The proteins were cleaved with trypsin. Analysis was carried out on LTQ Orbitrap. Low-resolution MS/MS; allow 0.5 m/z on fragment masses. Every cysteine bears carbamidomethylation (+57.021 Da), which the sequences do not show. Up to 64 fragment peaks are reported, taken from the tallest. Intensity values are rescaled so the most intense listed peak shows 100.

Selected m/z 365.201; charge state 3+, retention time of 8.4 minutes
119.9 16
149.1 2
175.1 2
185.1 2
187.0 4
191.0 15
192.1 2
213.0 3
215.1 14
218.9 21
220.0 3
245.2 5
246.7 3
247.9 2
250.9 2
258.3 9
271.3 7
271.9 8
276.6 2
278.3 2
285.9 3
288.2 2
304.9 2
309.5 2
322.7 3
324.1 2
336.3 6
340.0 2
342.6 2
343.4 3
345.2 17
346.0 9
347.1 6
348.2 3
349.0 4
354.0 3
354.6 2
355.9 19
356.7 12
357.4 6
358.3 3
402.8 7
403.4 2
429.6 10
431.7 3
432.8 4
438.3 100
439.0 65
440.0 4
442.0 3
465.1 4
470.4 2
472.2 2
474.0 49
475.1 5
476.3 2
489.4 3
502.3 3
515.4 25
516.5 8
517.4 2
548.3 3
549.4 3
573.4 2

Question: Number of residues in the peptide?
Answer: A total of 10 residues.

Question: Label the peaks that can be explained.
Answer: y8(2+) (438.3) | y9(2+) (474.0) | b2 (218.9) | F immonium (119.9) | a2 (191.0) | y2-17 (258.3) | y4 (489.4) | b5 (476.3)

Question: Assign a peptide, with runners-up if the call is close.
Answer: {"FAADAETLKK": "98%"}

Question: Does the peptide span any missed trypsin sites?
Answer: 1 missed, following K9.